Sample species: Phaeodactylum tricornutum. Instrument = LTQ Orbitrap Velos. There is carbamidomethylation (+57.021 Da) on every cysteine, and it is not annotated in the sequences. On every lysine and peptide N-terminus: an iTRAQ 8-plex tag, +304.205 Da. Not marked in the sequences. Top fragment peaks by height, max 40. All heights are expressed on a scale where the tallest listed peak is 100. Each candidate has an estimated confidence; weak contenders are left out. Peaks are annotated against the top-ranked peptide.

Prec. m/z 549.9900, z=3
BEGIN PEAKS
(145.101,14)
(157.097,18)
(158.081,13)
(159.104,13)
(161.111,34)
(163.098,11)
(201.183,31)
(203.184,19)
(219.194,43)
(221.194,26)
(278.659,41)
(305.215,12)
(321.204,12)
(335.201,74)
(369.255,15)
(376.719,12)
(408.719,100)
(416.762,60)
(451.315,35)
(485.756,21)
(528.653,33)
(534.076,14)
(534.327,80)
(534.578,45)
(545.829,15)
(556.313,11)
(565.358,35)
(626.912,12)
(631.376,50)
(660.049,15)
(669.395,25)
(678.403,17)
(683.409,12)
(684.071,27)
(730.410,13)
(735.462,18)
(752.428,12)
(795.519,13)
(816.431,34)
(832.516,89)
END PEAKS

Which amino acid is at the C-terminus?
Residue: lysine (K).

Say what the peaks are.
b2²⁺ = 278.659, intact tag = 305.215, b3²⁺ = 335.201, b4²⁺ = 408.719, y5²⁺ = 416.762, y1 = 451.315, b6²⁺ = 485.756, precursor-CH4SO³⁺ = 528.653, b2 = 556.313, y2 = 565.358, b3 = 669.395, y4 = 735.462, b4-CH4SO = 752.428, b4 = 816.431, y5 = 832.516

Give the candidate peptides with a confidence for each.
HNLM[Oxidation]PGLNK - 0.99